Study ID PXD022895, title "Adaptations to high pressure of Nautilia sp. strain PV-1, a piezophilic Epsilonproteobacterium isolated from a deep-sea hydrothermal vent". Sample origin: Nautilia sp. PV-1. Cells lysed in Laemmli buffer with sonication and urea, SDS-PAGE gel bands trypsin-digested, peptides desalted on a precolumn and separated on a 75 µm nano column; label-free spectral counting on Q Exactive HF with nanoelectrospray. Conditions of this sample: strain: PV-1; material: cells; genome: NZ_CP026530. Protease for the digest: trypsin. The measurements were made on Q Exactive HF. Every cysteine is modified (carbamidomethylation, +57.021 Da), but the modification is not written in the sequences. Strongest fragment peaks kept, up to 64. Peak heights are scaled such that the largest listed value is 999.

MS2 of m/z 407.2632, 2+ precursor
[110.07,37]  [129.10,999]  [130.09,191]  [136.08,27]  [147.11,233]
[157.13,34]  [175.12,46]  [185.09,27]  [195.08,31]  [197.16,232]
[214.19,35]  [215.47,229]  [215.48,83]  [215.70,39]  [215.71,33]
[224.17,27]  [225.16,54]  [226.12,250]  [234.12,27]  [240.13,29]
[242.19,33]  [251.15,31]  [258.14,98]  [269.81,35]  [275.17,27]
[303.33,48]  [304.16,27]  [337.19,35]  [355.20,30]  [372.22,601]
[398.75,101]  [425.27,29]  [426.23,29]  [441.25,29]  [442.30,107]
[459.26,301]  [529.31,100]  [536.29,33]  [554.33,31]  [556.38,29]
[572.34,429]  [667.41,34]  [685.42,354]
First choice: KIISPQK (almost certain, 99%)
Modified residues: none; Explained intensity: 77%; Bonds covered: 6 of 6; Precursor neutral mass: 812.512 Da
Fragment assignments:
* 129.10 = y1-H2O
* 130.09 = y1-NH3
* 147.11 = y1
* 185.09 = internal SP
* 214.19 = a2
* 224.17 = b2-H2O
* 225.16 = b2-NH3
* 226.12 = internal PQ
* 242.19 = b2
* 258.14 = y2-NH3
* 275.17 = y2
* 355.20 = y3-NH3
* 372.22 = y3
* 398.75 = precursor-NH3 2+
* 425.27 = b4-NH3
* 441.25 = y4-H2O
* 442.30 = b4
* 459.26 = y4
* 554.33 = y5-H2O
* 572.34 = y5
* 667.41 = b6
* 685.42 = y6